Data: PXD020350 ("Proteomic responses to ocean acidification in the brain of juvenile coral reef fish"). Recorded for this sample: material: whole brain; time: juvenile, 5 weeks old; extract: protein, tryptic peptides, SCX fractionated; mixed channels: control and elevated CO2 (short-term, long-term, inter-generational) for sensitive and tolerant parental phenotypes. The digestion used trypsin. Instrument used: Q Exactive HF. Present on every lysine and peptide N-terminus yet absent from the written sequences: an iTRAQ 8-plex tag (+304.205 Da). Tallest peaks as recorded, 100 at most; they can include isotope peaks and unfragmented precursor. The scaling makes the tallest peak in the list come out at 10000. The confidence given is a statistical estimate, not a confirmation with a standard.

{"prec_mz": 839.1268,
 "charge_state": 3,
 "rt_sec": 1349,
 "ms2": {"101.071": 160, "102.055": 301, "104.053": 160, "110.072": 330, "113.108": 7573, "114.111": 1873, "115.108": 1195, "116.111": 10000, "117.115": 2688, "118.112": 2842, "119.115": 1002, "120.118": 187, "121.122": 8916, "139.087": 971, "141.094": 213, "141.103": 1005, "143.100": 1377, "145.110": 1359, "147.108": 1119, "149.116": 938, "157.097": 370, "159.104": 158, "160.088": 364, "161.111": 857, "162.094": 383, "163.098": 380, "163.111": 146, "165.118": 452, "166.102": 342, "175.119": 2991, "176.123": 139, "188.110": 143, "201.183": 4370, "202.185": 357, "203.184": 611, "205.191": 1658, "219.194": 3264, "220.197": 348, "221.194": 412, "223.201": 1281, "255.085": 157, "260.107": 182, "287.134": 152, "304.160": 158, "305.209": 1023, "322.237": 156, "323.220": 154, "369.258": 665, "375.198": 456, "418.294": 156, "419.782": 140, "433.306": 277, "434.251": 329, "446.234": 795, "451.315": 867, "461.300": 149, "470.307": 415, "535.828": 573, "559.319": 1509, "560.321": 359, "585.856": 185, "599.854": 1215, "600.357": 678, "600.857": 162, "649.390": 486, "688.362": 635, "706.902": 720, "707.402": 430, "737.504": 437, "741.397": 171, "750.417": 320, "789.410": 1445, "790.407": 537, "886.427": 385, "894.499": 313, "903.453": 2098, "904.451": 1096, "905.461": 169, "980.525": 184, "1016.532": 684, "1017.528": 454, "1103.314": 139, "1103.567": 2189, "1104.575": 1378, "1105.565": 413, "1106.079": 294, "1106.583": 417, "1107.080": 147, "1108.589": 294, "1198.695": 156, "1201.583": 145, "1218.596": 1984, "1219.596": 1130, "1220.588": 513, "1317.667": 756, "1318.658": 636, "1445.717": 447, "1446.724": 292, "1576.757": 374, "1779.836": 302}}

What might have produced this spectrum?
KTTMQVDSLNTELAAER - very strong

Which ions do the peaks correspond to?
116.111 reporter | 121.122 reporter | 113.108 reporter | 175.119 y1+ | 118.112 reporter | 117.115 reporter | 1103.567 y10+ | 903.453 y8+ | 1218.596 y11+ | 114.111 reporter | 559.319 y5+ | 789.410 y7+ | 1104.575 y10+ iso1 | 599.854 b5++ | 115.108 reporter | 1219.596 y11+ iso1 | 904.451 y8+ iso1 | 305.209 cleaved tag | 119.115 reporter | 446.234 y4+ | 1317.667 y12+ | 706.902 b7++ | 1016.532 y9+ | 600.357 b5++ iso1 | 369.258 b1++ | 688.362 y6+ | 535.828 b4++ | 790.407 y7+ iso1 | 649.390 b6++ | 375.198 y3+ | 1017.528 y9+ iso1 | 1445.717 y13+ | 737.504 b1+ | 707.402 b7++ iso1 | 470.307 b3++ | 886.427 y8-NH3+ | 1576.757 y14+ | 560.321 y5+ iso1 | 750.417 b8++ | 102.055 imm. E | 1446.724 y13+ iso1 | 120.118 reporter | 260.107 int MQ | 905.461 y8+ iso2 | 600.857 b5++ iso2 | 104.053 imm. M | 101.071 imm. Q | 304.160 y2+ | 1198.695 b5+ | 287.134 y2-NH3+ | 461.300 b3-H2O++ | 419.782 b2++ | 176.123 y1+ iso1

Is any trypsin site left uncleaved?
The chain stayed uncut after K1, which makes 1.

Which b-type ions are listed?
b1, b2, b3, b4, b5, b6, b7 and b8.

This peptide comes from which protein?
Myosin, heavy chain 10, non-muscle (A0A3Q1G966), residues 1803 to 1819; it is shared, with other genes numbering 2.